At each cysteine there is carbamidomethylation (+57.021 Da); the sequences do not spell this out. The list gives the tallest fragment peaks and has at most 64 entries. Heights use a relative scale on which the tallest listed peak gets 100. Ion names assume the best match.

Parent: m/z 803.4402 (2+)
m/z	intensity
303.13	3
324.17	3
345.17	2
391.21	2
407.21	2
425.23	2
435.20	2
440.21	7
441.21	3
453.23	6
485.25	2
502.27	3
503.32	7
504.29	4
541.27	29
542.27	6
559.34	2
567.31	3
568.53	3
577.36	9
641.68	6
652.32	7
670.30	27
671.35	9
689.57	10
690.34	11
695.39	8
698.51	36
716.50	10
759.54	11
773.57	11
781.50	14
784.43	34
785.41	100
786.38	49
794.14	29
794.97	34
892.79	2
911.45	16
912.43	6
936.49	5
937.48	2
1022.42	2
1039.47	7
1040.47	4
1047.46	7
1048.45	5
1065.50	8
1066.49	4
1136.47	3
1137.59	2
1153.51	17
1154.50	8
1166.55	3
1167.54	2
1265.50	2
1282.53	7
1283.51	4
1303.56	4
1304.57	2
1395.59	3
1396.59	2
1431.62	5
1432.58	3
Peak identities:
303.13  y2 +QR
440.21  y3 +H
541.27  y4 +T
670.30  y5 +E
911.45  y7 +IK
1039.47  y8 +Q
1153.51  y9 +N
577.36  y9^2
1282.53  y10 +E
641.68  y10^2
1395.59  y11 +L
698.51  y11^2
324.17  b3 +PLL
453.23  b4 +E
567.31  b5 +N
695.39  b6 +Q
936.49  b8 +IK
1065.50  b9 +E
1166.55  b10 +T
1303.56  b11 +H
1431.62  b12 +Q
716.50  b12^2
1022.42  y8-NH3
1136.47  y9-NH3
689.57  y11-H2O^2
435.20  b4-H2O
1047.46  b9-H2O
425.23  a4
794.14  prec-H2O^2
441.21  y3 M+1
542.27  y4 M+1
671.35  y5 M+1
912.43  y7 M+1
937.48  b8 M+1
1040.47  y8 M+1
1066.49  b9 M+1
1137.59  y9-NH3 M+1
1154.50  y9 M+1
1167.54  b10 M+1
1283.51  y10 M+1
1304.57  b11 M+1
1396.59  y11 M+1
1432.58  b12 M+1
Leading candidate: PLLENQIKETHQR
Certainty: 0.99
Competing matches: -
Chemical formula: C69H116N22O22
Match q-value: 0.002
Peptide ends: one end was not made by the enzyme

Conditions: Source species: Homo sapiens. Sample details: strain: 293T; material: cell lysate; extract: streptavidin affinity purification. Digest: trypsin. The mass spectrometer was LTQ Orbitrap Velos. MS2 resolution: low (0.5 m/z tolerance).